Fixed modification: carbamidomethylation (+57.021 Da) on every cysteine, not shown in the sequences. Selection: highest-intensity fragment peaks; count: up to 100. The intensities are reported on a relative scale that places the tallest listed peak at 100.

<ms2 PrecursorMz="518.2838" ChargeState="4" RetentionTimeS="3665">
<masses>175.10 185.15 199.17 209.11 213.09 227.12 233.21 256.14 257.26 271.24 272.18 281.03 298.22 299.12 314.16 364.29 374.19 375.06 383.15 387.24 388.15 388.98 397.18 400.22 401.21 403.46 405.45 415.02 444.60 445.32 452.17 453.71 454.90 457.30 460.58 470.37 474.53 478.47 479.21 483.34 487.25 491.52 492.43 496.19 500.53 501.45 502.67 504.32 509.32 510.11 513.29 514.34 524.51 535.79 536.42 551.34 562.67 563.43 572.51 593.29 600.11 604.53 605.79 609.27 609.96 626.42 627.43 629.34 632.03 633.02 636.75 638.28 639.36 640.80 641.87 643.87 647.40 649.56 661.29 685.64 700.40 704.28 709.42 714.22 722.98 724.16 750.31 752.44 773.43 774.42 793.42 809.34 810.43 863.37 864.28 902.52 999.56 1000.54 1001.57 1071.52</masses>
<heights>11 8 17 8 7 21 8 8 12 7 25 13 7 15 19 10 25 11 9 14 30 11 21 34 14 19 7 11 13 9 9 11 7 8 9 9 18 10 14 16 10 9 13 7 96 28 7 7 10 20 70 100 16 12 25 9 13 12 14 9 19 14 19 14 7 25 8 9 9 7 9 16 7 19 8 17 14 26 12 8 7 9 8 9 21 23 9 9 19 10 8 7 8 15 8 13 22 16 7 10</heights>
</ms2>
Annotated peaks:
* 175.10 = y(1)
* 272.18 = y(2)
* 400.22 = y(3)
* 513.29 = y(4)
* 626.42 = y(5)
* 773.43 = y(6)
* 902.52 = y(7)
* 999.56 = y(8)
* 535.79 = y(9)++
* 604.53 = y(10)++
* 256.14 = b(2)
* 750.31 = b(6)
* 863.37 = b(7)
* 1071.52 = b(9)
* 649.56 = b(11)++
* 722.98 = b(12)++
* 500.53 = y(8)++ or b(8)++
* 627.43 = y(5) isotope
* 774.42 = y(6) isotope
* 864.28 = b(7) isotope
Matches:
- [Formyl]-LNEDHLLHAPEFIIKPR (0.80)
- anything else (0.20)
Precursor neutral mass: 2069.106 Da

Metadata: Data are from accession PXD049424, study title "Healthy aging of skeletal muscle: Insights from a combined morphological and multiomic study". This sample is of Homo sapiens origin. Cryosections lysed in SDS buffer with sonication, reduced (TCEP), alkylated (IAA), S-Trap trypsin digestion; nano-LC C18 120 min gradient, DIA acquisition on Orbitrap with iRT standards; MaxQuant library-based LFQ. Sample details: material: skeletal muscle biopsy; clinical group: healthy (no neuromuscular disorder); extract: whole tissue protein lysate, tryptic digest. The digesting enzyme was trypsin. Acquisition details: instrument Orbitrap Fusion Lumos, fragmentation HCD. Low-resolution MS/MS; allow 0.5 m/z on fragment masses.